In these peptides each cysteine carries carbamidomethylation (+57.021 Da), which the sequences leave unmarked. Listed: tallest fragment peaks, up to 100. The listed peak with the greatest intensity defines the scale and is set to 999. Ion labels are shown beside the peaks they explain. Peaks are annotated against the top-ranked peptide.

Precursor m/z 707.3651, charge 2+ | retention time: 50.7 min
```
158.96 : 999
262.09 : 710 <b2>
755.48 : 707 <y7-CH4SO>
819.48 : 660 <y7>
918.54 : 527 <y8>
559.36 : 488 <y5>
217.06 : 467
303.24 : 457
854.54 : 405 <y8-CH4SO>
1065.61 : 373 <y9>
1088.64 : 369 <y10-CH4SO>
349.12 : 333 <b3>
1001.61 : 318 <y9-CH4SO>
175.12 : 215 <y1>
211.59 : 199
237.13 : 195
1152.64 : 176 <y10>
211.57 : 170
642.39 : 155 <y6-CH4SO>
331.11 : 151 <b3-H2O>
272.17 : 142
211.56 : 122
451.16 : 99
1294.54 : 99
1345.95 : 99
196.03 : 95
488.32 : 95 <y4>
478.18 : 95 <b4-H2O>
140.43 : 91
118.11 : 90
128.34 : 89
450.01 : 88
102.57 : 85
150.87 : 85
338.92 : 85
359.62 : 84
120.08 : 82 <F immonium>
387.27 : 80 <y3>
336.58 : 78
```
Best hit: M(ox)NSFVLM(ox)ATVIR
Posterior probability: 99%
Modifications: oxidation on M1 and oxidation on M7 | Mass error: +0.0 ppm | Bonds covered: 8 of 11 | Measured neutral mass: 1412.716 Da | Stretches of unproven order: M1-N2, L6-M7, V10-I11

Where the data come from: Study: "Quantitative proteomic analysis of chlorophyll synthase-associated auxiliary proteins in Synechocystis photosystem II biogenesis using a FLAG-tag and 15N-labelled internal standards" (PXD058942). The sample under study is from Synechocystis sp. PCC 6803. The sample: strain: FLAG-ChlG/ΔchlG/ΔhliC; genotype: FLAG-tagged ChlG, chlG deletion, hliC knockout; material: thylakoid membranes; treatment: high light (300 µmol photons m-2 s-1); time: 2 h high light; medium: BG11; extract: anti-FLAG pulldown of FLAG-ChlG complexes. Protease for the digest: trypsin. Instrument = Q Exactive HF.